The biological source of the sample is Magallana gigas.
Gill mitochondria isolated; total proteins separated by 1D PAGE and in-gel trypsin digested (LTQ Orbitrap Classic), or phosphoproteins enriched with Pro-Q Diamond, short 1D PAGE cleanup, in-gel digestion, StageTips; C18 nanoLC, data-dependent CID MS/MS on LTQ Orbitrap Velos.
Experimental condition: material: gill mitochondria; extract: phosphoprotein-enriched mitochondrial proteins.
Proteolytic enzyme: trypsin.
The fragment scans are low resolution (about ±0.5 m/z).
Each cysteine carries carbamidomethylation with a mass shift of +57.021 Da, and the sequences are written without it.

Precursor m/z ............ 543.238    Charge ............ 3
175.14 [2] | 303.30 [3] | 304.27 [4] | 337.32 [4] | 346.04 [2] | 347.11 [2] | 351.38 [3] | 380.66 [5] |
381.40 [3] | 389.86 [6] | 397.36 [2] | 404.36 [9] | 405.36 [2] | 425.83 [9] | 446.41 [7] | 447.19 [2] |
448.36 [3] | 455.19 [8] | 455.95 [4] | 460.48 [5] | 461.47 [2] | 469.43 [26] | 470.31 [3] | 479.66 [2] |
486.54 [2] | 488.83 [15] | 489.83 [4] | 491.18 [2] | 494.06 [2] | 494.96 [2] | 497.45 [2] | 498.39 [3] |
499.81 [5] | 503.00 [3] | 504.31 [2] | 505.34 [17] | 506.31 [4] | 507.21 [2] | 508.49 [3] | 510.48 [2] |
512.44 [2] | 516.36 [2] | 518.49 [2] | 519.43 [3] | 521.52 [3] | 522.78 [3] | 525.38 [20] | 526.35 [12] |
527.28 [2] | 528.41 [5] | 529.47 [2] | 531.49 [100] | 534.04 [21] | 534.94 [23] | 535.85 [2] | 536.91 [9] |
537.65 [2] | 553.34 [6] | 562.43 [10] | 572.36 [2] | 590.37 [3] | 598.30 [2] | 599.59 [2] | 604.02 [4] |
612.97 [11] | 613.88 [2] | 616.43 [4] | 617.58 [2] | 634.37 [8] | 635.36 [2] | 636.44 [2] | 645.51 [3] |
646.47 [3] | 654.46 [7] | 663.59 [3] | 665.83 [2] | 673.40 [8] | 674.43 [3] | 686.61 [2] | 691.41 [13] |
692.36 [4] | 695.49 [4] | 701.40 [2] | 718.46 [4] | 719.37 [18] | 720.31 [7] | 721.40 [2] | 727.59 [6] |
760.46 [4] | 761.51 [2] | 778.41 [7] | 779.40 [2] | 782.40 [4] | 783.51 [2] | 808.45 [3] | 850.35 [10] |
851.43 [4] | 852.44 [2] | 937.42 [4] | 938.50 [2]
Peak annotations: 175.14 -> y1 +R, 303.30 -> y2 +Q, 404.36 -> y3 +T, 505.34 -> y4 +T, 634.37 -> y5 +E, 691.41 -> y6 +G, 778.41 -> y7 +S, 590.37 -> b5, 719.37 -> b6 +E, 850.35 -> b7 +M, 425.83 -> b7^2, 937.42 -> b8 +S, 469.43 -> b8^2, 562.43 -> b10^2 +GE, 612.97 -> b11^2 +T, 673.40 -> y6-H2O, 488.83 -> b9-H2O^2, 405.36 -> y3 13C, 506.31 -> y4 13C, 635.36 -> y5 13C, 692.36 -> y6 13C, 720.31 -> b6 13C, 779.40 -> y7 13C, 851.43 -> b7 13C, 938.50 -> b8 13C
Proposed peptides:
* HTYSTEMSGETTQR | almost certain, 99%
Theoretical neutral mass: 1626.6944 Da
Matched intensity: 34%
Bond coverage: 9 of 13
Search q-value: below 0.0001
Neutral mass: 1626.692 Da